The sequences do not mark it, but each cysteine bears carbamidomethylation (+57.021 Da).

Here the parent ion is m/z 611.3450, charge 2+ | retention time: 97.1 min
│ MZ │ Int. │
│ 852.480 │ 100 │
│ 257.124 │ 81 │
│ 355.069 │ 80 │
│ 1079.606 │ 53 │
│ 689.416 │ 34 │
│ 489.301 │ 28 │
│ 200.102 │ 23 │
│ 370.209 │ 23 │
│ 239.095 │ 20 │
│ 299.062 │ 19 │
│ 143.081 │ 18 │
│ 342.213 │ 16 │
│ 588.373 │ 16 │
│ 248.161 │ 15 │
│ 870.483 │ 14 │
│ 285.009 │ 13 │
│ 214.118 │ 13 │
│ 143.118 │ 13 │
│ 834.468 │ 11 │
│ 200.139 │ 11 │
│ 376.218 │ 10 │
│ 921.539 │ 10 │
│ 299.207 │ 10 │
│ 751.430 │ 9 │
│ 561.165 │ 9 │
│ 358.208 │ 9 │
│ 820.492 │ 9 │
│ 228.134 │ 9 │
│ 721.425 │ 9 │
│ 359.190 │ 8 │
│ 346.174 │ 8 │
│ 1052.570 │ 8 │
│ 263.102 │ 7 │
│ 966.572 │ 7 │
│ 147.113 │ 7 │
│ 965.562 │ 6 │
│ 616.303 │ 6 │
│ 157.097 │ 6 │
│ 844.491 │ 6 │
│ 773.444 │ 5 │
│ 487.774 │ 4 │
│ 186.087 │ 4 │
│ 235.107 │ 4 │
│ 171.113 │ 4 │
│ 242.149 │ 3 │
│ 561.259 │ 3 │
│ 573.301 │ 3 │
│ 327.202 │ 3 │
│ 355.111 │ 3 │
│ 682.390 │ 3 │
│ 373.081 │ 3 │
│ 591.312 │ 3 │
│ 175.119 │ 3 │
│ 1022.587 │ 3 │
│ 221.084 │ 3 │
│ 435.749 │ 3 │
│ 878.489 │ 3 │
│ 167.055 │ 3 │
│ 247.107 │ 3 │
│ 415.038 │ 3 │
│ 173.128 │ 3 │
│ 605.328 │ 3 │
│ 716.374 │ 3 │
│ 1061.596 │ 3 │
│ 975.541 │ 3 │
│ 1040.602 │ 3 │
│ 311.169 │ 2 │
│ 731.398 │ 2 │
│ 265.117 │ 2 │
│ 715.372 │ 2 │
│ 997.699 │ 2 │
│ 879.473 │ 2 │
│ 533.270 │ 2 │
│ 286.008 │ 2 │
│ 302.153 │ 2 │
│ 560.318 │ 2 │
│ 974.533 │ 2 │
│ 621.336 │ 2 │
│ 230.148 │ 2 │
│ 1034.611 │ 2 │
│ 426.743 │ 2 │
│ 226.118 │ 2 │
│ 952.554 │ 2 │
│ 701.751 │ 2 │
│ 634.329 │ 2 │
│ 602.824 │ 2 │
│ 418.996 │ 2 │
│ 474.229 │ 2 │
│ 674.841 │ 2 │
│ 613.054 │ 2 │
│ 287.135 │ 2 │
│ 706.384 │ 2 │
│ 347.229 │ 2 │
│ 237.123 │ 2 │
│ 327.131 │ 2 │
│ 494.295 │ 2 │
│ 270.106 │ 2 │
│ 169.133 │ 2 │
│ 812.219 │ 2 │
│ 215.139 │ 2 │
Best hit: [Carbamyl]-VGGIYTVIQTK [0.50]; [Carbamyl]-VGGIYTVLQTK [0.50]
Leucine and isoleucine cannot be told apart here.
Measured neutral mass: 1220.675 Da
Fragment matches for the first candidate:
mz,ion
147.113,y1+ +K
248.161,y2+ +T
376.218,y3+ +Q
489.301,y4+ +I
588.373,y5+ +V
689.416,y6+ +T
852.480,y7+ +Y
426.743,y7++
965.562,y8+ +I
1022.587,y9+ +G
1079.606,y10+ +G
143.081,b1+ +[Carbamyl]-V
200.102,b2+ +G
257.124,b3+ +G
370.209,b4+ +I
533.270,b5+ +Y
974.533,b9+
230.148,y2-H2O+
358.208,y3-H2O+
359.190,y3-NH3+
834.468,y7-H2O+
1061.596,y10-H2O+
616.303,b6-H2O+
715.372,b7-H2O+
342.213,a4+
602.824,prec-NH3++
143.118,internal-GI-CO
171.113,internal-GI
228.134,internal-GGI
237.123,internal-YT-CO
242.149,internal-IQ
247.107,internal-YT-H2O
265.117,internal-YT
966.572,y8+ isotope
975.541,b9+ isotope

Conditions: The biological material was derived from Homo sapiens. Digestion was done with trypsin. How were the ions fragmented? By HCD.